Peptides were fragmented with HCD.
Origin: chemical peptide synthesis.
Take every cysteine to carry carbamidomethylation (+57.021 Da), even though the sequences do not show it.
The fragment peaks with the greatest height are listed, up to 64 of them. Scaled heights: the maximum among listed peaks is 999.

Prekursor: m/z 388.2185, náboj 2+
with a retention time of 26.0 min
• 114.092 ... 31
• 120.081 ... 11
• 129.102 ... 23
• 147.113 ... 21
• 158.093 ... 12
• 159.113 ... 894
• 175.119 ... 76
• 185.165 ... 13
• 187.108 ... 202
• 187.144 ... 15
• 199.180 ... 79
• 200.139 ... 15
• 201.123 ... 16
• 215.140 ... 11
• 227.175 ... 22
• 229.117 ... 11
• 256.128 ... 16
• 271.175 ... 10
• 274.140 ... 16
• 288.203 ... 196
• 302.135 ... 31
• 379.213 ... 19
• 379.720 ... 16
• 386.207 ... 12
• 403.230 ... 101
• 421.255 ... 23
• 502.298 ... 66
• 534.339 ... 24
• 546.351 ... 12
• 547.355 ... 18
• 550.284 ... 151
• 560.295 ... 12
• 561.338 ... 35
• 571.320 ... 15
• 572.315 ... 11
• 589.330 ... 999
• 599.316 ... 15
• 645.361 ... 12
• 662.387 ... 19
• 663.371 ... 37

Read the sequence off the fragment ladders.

Neutral mass 774.422 Da (precursor m/z 388.2185, 2+).

y series, C-terminal end first, starting from the mass of water plus a proton (19.018):
y1 175.119: +156.101 = R
y2 288.203: +113.084 = L/I
y3 403.230: +115.027 = D
y4 502.298: +99.068 = V
y5 589.330: +87.032 = S
The last y ion falls 186.10 short of MH+, which corresponds to perhaps S + V (order unknown)

b ladder as read from the N-terminus, with a proton (1.007) as the base:
b2 187.108: +186.101 = perhaps S + V (order unknown)
b3 274.140: +87.032 = S

So far the sequence reads <gap 186.101>SVDLR, with masses in place of the unread parts. I and L are not distinguished.

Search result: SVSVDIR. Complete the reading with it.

Gap 186.101 -> SV (186.100)
The whole peptide comes to 774.424 Da, against 774.422 measured.

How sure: near certain
Marked peaks: y1-NH3+ (158.093), a2+ (159.113), y1+ (175.119), b2+ (187.108), int DI-CO (201.123), int DI (229.117), b3-H2O+ (256.128), y2-NH3+ (271.175), b3+ (274.140), y2+ (288.203), int SVD (302.135), p-H2O++ (379.213), y3-NH3+ (386.207), y3+ (403.230), y4+ (502.298), y5-H2O+ (571.320), y5+ (589.330)